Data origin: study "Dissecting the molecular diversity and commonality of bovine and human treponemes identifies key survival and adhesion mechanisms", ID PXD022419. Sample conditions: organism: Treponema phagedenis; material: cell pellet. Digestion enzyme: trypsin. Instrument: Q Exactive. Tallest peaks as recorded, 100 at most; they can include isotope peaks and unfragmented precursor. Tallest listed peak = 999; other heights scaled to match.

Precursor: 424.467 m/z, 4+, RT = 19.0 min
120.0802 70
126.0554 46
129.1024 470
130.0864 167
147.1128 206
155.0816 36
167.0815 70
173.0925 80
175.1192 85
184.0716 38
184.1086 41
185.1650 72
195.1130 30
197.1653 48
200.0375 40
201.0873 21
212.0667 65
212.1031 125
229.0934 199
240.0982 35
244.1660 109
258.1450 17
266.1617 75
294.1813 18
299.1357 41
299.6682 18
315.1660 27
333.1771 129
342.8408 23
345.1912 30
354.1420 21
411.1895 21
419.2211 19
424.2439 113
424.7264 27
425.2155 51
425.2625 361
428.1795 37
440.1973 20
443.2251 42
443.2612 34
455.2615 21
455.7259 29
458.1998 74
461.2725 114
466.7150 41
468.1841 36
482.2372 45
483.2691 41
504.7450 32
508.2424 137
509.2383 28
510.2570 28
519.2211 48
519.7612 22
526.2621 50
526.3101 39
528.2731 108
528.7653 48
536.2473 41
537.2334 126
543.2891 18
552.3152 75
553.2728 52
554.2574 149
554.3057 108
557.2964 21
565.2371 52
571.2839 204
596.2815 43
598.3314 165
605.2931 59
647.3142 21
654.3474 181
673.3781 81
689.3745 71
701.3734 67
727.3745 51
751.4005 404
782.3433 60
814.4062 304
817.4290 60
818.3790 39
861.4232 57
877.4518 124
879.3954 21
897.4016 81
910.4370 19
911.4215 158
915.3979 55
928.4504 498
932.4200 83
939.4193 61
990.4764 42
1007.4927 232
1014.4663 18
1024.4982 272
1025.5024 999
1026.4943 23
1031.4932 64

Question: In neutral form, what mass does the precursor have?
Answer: 1693.839 Da, calculated as (m/z − 1.00728) × 4.

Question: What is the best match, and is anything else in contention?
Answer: NNITAGVPNSEHKGEK - very strong

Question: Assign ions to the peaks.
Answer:
- y1, 147.1128
- y3, 333.1771
- y4, 461.2725
- y5, 598.3314
- y5²⁺, 299.6682
- y6, 727.3745
- y7, 814.4062
- y8, 928.4504
- y9, 1025.5024
- b2, 229.0934
- b4, 443.2251
- b6, 571.2839
- y1-H2O, 129.1024
- y1-NH3, 130.0864
- y2-H2O, 258.1450
- y3-H2O, 315.1660
- y4-H2O, 443.2612
- y8-H2O, 910.4370
- y8-NH3, 911.4215
- y8-H2O²⁺, 455.7259
- y9-H2O, 1007.4927
- y9-NH3²⁺, 504.7450
- b2-NH3, 212.0667
- b6-H2O, 553.2728
- b6-NH3, 554.2574
- a6, 543.2891
- int(TA-H2O), 155.0816
- int(TA), 173.0925
- int(PN-CO), 184.1086
- int(PN), 212.1031
- int(HK), 266.1617
- int(PNS), 299.1357
- int(SEH), 354.1420
- int(PNSE), 428.1795
- int(NSEH), 468.1841
- int(SEHK), 482.2372
- int(PNSEH), 565.2371
Probably mixed in: KIVNGNHDFTK (3+, m/z 424.90): y4 510.2570, y5 647.3142, y7 818.3790, y8 932.4200, y9 1031.4932